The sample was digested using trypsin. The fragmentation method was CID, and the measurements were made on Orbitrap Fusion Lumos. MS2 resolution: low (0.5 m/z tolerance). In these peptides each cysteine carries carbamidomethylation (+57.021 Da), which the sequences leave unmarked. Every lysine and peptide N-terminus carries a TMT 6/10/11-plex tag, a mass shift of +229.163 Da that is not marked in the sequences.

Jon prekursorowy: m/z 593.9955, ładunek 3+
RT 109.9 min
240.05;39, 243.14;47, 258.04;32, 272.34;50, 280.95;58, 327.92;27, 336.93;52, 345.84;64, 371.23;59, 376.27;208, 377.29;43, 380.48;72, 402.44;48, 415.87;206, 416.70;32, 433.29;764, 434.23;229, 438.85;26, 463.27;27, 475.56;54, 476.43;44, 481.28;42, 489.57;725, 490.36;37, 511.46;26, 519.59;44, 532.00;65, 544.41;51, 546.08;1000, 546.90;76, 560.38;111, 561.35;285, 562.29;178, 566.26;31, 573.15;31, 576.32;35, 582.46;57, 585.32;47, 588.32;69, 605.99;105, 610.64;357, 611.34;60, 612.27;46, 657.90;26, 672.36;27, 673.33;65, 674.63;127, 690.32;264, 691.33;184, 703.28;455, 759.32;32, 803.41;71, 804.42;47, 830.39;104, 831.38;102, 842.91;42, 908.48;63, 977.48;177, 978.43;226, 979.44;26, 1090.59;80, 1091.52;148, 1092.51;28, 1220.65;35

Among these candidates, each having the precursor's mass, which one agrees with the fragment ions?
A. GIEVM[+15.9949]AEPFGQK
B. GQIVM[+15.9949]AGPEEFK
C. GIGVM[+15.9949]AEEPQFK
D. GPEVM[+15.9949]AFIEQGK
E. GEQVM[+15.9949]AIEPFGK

D, i.e. GPEVM[+15.9949]AFIEQGK.

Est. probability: 0.99
Labelled peaks: {"546.08": "b8(2+)", "433.29": "y2", "489.57": "b7(2+)", "703.28": "b11(2+)", "610.64": "b9(2+)", "561.35": "y3", "690.32": "y4", "434.23": "y2+i", "376.27": "y1", "415.87": "b6(2+)", "977.48": "b7", "674.63": "b10(2+)", "830.39": "b6", "1090.59": "b8", "803.41": "y5", "673.33": "y4-NH3", "544.41": "y3-NH3", "804.42": "y5+i", "377.29": "y1+i", "759.32": "b5", "672.36": "y4-H2O", "511.46": "y7(2+)"}